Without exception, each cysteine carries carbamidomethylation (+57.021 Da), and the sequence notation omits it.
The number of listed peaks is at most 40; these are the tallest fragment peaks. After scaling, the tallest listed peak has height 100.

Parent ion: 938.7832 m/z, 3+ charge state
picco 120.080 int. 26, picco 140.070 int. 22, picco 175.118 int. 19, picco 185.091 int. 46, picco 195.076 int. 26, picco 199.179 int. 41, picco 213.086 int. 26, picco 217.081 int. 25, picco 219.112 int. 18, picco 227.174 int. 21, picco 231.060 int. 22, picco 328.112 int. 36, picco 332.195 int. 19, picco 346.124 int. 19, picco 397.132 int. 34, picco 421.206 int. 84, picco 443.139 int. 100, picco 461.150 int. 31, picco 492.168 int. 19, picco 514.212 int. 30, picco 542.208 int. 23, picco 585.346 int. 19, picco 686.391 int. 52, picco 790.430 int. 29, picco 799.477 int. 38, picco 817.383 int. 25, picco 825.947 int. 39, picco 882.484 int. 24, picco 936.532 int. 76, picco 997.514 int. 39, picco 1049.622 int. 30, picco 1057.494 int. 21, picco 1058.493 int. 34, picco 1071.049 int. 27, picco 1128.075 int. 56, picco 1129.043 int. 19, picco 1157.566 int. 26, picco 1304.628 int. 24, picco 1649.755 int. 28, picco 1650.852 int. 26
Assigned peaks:
imm(F) 120.080
int(LL-CO) 199.179
b2-H2O 213.086
int(TD) 217.081
int(LL) 227.174
int(DD) 231.060
b3-H2O 328.112
b3 346.124
b4-H2O 443.139
b4 461.150
int(NFDD) 492.168
b5-H2O 542.208
y5 585.346
y6 686.391
y14²⁺ 790.430
y7 799.477
y15²⁺ 825.947
y16²⁺ 882.484
y8 936.532
y18²⁺ 997.514
y9 1049.622
y19²⁺ 1071.049
y20²⁺ 1128.075
Candidate: ETDDVNFDDIASSENLLHLTANRPK [firm, 99%]
Share of listed intensity explained: 62% | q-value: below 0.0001 | Organism: Mus musculus | Precursor neutral mass: 2813.328 Da | Residues the ladder does not order: E1-D3, S12-L16, A21-K25

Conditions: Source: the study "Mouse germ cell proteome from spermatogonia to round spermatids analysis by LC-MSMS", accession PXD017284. The sample material stems from Mus musculus. The sample: material: male germ cells; fraction: fraction 1. Peptides were produced with trypsin as the protease. Peptides were fragmented with HCD and the spectra were recorded on Q Exactive HF.